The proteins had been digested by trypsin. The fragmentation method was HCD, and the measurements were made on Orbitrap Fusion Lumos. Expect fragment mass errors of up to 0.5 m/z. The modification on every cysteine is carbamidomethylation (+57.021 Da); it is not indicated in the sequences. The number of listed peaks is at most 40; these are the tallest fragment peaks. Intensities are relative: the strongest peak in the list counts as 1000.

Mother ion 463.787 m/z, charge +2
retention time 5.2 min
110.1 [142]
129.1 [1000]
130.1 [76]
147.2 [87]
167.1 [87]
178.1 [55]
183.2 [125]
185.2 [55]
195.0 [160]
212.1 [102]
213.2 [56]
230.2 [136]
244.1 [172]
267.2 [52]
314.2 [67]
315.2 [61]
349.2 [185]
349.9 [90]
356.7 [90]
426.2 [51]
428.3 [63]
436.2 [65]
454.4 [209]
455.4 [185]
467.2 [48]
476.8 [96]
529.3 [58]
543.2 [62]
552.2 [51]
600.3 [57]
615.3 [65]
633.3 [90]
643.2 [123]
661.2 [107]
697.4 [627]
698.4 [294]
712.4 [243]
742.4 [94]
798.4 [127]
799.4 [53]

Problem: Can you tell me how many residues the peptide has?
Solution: A total of 9 residues.

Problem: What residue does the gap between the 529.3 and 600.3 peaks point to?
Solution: It works out to 71.0, which fits alanine (A) (residue mass 71.0).

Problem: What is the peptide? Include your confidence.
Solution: KTPATLAPK [near certain, 99%]

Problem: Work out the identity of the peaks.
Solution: {"y1": 147.2, "y2": 244.1, "y3": 315.2, "y4": 428.3, "y5": 529.3, "y6": 600.3, "y7": 697.4, "y7^2+": 349.2, "y8": 798.4, "b2": 230.2, "y1-18": 129.1, "b2-18": 212.1, "y7 M+1": 698.4, "y8 M+1": 799.4}

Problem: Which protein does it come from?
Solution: Nascent polypeptide-associated complex subunit alpha, muscle-specific form (NACA, E9PAV3), residues 1537 to 1545.

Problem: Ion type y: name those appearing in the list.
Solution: y1, y2, y3, y4, y5, y6, y7 and y8.

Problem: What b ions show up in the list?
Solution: b2.

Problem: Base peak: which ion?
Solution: Identity of m/z 129.1: y1-18 - the last residue (K), charge 1+ after loss of water.